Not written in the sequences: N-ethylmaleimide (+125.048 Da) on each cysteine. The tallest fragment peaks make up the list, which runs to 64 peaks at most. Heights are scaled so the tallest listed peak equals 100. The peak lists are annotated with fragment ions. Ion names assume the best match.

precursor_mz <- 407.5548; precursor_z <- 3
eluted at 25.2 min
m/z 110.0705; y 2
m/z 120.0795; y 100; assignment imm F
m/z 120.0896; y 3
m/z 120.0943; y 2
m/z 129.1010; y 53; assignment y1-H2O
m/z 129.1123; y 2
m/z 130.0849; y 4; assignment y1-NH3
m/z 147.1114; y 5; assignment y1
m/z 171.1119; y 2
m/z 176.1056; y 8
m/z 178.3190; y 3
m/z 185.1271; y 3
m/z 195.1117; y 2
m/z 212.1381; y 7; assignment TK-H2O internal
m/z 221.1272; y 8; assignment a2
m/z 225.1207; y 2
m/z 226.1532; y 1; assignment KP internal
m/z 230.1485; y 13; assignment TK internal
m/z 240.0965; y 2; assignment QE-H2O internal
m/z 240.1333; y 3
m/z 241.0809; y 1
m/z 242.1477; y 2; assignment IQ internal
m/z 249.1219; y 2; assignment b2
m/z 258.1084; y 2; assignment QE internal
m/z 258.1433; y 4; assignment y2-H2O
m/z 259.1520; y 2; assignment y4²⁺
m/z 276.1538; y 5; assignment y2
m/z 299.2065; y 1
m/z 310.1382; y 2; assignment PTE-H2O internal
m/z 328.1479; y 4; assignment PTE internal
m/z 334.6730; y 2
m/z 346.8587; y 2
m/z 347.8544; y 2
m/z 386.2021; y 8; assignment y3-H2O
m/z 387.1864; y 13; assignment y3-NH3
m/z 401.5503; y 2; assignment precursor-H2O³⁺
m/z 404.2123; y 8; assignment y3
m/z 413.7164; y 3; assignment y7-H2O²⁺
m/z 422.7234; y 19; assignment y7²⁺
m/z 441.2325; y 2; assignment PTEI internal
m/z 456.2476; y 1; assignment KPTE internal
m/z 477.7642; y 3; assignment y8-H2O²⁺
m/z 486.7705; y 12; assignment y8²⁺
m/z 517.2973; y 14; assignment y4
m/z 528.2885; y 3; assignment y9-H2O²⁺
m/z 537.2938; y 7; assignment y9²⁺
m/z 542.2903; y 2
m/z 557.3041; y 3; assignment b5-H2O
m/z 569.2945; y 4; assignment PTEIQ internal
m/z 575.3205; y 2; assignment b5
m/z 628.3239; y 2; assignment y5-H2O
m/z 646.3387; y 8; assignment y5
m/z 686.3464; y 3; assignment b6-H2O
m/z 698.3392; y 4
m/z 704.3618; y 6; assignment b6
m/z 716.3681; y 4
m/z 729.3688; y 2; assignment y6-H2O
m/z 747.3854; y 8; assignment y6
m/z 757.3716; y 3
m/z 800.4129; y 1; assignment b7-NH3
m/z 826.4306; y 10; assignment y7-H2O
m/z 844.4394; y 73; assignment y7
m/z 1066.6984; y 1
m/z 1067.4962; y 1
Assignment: FTKPTEIQEK (high)
Calculated mass: 1219.6449 Da; Matched intensity: 89%; Neutral mass: 1219.643 Da

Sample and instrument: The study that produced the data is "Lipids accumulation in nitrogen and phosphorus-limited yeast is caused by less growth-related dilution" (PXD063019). The study covers Yarrowia lipolytica and Rhodotorula toruloides. Experimental condition: strain: IFO0880; material: cells; method: label-free data-dependent acquisition, Orbitrap Fusion Lumos. The protein sample was treated with trypsin for digestion. MS/MS fragmentation: HCD.